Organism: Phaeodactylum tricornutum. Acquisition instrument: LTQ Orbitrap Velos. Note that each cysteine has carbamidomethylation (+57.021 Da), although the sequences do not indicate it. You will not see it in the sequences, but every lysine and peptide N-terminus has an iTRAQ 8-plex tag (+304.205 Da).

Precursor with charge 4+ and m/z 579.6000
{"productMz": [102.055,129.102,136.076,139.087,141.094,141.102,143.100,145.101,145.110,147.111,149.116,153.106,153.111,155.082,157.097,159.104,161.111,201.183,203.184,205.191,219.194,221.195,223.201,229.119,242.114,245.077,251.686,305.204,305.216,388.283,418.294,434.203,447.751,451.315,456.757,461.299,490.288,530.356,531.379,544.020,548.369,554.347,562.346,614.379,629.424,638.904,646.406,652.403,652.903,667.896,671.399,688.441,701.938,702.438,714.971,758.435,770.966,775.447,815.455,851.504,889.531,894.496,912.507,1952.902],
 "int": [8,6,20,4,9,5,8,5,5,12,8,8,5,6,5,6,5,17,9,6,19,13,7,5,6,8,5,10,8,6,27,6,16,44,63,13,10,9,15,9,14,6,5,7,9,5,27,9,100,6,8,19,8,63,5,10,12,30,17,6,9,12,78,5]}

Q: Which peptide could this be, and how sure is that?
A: LLDEPKVPGSGYK [0.99]

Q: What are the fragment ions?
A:
| m/z | ion |
|---|---|
| 451.315 | y1 |
| 614.379 | y2 |
| 671.399 | y3 |
| 758.435 | y4 |
| 815.455 | y5 |
| 912.507 | y6 |
| 456.757 | y6++ |
| 770.966 | y9++ |
| 418.294 | b1 |
| 531.379 | b2 |
| 646.406 | b3 |
| 775.447 | b4 |
| 652.903 | b6++ |
| 702.438 | b7++ |
| 851.504 | b11++ |
| 894.496 | y6-H2O |
| 447.751 | y6-H2O++ |
| 155.082 | internal-PG |
| 229.119 | internal-LD |
| 242.114 | internal-PGS |
| 245.077 | internal-DE |
| 530.356 | internal-PK |
| 629.424 | internal-PKV |
| 102.055 | immonium E |
| 136.076 | immonium Y |
| 305.216 | tag ion |

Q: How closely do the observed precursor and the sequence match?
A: Theoretical m/z 579.5989; mass error +1.9 ppm.

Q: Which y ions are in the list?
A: y1, y2, y3, y4, y5, y6 and y9.